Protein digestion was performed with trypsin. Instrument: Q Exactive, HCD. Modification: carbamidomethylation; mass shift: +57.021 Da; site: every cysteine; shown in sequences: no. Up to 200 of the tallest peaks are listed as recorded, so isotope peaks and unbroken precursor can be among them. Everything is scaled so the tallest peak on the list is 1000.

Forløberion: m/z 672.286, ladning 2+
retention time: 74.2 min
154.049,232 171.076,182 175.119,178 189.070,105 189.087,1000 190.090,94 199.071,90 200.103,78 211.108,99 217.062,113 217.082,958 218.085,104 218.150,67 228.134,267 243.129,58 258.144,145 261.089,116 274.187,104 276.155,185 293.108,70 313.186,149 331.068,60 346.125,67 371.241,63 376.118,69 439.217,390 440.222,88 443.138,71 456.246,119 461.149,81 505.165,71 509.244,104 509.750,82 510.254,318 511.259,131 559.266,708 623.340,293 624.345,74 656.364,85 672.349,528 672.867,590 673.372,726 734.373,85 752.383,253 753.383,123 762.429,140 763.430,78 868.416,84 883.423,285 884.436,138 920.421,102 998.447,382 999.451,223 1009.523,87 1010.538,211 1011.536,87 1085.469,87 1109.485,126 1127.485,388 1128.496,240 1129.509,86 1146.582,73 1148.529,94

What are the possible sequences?
SEEDMELAYEK, 0.99

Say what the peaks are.
a2 = 189.087; a2 13C = 190.090; b2-18 = 199.071; b2 = 217.082; b2 13C = 218.085; y2-18 = 258.144; internal-ME = 261.089; y2 = 276.155; b3 = 346.125; internal-EDM = 376.118; y3 = 439.217; y3 13C = 440.222; b4-18 = 443.138; b4 = 461.149; y4 = 510.254; y4 13C = 511.259; y5 = 623.340; y5 13C = 624.345; y6-18 = 734.373; y6 = 752.383; y6 13C = 753.383; y7 = 883.423; y8 = 998.447; y8 13C = 999.451; y9-18 = 1109.485; y9 = 1127.485; y9 13C = 1128.496; y9 13C2 = 1129.509

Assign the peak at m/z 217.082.
Ion b2 is the peak at m/z 217.082: the first 2 residues (SE), charge 1+.

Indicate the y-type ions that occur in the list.
y2, y3, y4, y5, y6, y7, y8 and y9.

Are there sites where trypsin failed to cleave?
Zero missed sites.

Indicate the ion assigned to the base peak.
The annotation at m/z 189.087 is a2, which stands for the first 2 residues (SE), charge 1+, minus CO.